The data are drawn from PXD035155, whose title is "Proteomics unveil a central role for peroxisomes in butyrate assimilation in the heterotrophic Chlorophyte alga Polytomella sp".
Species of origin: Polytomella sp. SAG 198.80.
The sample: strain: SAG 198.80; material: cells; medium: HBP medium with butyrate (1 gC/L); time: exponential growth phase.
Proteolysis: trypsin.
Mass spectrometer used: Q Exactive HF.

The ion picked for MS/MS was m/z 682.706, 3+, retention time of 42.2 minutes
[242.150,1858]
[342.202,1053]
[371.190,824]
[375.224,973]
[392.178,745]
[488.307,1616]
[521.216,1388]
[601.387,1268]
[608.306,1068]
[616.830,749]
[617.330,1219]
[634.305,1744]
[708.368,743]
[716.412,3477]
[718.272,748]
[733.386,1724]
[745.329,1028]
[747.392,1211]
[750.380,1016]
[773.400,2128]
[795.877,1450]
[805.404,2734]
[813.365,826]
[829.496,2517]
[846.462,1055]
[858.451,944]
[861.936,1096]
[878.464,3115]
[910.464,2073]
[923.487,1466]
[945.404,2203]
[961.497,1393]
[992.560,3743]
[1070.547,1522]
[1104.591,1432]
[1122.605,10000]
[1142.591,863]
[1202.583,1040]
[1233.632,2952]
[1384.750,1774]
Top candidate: LLPLQADRELFAASIM[+15.9949]NK
Probability: 90%
Modified residues: oxidation on M16 | Molecular formula: C91H152N24O27S | Calculated monoisotopic mass: 2045.0979 Da | Bond coverage: 5 of 17 | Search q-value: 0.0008 | Neutral mass: 2045.096 Da | Order taken from the database: Q5-F11, S14-K18
Fragment matches:
y14^2	805.404
y14-64^2	773.400
y16^2	910.464
y15^2	861.936
y5	608.306
y7	750.380
Apparently also in the isolation window: LQEYIDILVEK (2+), giving b2 242.150, b3 371.190, y3 375.224, y4 488.307, y5 601.387, y7 829.496, y8 992.560